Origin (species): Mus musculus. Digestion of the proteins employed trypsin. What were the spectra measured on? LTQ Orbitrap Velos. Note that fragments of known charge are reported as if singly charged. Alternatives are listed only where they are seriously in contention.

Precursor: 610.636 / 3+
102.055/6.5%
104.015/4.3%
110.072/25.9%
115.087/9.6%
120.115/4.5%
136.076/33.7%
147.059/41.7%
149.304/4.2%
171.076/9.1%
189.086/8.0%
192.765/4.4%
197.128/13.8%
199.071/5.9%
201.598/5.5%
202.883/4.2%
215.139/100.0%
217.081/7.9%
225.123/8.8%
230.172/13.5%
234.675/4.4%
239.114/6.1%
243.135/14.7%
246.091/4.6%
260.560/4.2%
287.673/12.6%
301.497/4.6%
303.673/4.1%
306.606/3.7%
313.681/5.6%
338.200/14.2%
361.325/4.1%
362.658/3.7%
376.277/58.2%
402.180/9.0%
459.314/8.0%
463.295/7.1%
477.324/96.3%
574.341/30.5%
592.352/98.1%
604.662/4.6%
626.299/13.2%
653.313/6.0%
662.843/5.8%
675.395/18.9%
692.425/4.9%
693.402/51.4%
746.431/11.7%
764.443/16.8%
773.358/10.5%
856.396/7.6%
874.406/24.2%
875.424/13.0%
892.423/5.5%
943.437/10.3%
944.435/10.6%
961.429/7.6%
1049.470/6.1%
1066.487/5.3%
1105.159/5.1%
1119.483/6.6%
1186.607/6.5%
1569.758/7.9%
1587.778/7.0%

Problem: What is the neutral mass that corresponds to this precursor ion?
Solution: Subtract 1.00728 from the m/z and multiply the result by 3: 1828.886 Da.

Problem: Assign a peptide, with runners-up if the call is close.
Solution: EIYTHFTC(pam)ATDTK(tmt)
Posterior probability: 99%

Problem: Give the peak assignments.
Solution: 102.055 a1, 110.072 Imm-H, 136.076 Imm-Y, 189.086 internal TD-28, 199.071 internal TD-18, 215.139 a2, 217.081 internal TD, 225.123 b2-18, 230.172 tag ion, 239.114 internal TH, 243.135 b2, 246.091 internal C(pam)A, 287.673 y3-18^2, 338.200 y4-18^2, 376.277 y1, 402.180 internal YTH, 459.314 y2-18, 477.324 y2, 574.341 y3-18, 592.352 y3, 626.299 b5-18, 675.395 y4-18, 693.402 y4, 746.431 y5-18, 764.443 y5, 773.358 b6-18, 874.406 b7-18, 892.423 b7, 1066.487 b8, 1119.483 b9-18, 1186.607 y8, 1569.758 y11-18, 1587.778 y11